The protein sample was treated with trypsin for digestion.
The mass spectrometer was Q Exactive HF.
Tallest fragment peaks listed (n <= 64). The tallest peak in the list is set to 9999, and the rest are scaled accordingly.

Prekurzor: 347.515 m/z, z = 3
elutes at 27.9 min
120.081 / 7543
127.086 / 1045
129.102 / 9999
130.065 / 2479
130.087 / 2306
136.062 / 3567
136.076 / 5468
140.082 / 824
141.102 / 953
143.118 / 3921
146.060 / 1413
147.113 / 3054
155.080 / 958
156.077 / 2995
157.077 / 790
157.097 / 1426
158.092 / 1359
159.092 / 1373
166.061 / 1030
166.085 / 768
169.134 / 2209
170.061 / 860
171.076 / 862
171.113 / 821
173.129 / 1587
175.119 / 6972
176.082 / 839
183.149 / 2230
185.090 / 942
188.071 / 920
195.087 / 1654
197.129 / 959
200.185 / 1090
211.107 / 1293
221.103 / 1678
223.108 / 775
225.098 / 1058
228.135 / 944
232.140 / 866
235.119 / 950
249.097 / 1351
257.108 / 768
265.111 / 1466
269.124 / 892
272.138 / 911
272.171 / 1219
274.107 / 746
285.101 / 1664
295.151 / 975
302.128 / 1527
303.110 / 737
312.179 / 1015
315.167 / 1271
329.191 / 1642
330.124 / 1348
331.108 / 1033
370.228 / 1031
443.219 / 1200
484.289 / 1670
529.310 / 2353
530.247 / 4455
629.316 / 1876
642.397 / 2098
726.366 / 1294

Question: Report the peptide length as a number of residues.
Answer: 9 residues.

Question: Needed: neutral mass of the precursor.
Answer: 1039.523 Da, found by subtracting 1.00728 from the m/z and multiplying the difference by 3.

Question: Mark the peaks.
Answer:
mz,ion
175.119,y1 +R
312.179,y2 +H
443.219,y3 +M
530.247,y4 +S
629.316,y5 +V
726.366,y6 +P
228.135,b2 +VQ
315.167,b3 +S
158.092,y1-NH3
295.151,y2-NH3
211.107,b2-NH3

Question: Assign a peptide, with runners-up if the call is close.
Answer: VQSPVSMHR [99%]

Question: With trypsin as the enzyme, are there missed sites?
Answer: Missed cleavages: none.